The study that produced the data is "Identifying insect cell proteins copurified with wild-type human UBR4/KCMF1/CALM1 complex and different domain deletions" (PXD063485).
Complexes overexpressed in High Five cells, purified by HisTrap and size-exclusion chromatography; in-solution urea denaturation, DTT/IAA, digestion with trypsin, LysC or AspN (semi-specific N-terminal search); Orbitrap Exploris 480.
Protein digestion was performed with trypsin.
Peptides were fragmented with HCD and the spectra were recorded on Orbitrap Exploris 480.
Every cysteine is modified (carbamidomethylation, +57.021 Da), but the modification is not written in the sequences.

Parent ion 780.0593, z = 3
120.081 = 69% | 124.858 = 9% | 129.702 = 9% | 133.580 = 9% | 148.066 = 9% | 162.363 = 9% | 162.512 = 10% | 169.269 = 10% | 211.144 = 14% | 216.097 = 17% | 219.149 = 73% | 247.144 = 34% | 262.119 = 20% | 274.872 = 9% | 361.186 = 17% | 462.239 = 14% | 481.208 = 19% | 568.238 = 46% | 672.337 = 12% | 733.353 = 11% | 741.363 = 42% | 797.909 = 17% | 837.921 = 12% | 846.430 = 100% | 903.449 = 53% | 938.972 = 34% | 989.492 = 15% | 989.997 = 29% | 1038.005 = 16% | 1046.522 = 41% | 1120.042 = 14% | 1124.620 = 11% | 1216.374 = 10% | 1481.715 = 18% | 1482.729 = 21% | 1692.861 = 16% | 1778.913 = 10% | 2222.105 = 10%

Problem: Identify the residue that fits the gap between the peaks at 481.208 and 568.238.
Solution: The difference is 87.030, which corresponds to serine (S), residue mass 87.032.

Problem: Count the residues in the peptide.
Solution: It contains 21 residues.

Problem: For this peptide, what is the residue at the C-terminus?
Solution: K, lysine.

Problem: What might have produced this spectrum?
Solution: VFNTANPLPNRGYNLVSCSSK 99%

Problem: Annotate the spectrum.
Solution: 120.08 (imm(F)), 211.14 (PL internal), 216.10 (NT internal), 219.15 (a2), 247.14 (b2), 262.12 (FN internal), 361.19 (b3), 462.24 (b4), 481.21 (y4), 568.24 (y5), 741.36 (y13 2+), 797.91 (y14 2+), 837.92 (y15-NH3 2+), 846.43 (y15 2+), 903.45 (y16 2+), 938.97 (y17 2+), 989.49 (y18 2+), 990.00 (y18 2+ isotope), 1038.01 (y19-NH3 2+), 1046.52 (y19 2+), 1120.04 (y20 2+), 1481.72 (y13), 1482.73 (y13 isotope)

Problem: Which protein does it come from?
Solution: Nuclear pore complex protein Nup214 (LOC113491935, A0A7E5V9H4), residues 25 to 45.

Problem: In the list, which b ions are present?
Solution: b2, b3 and b4.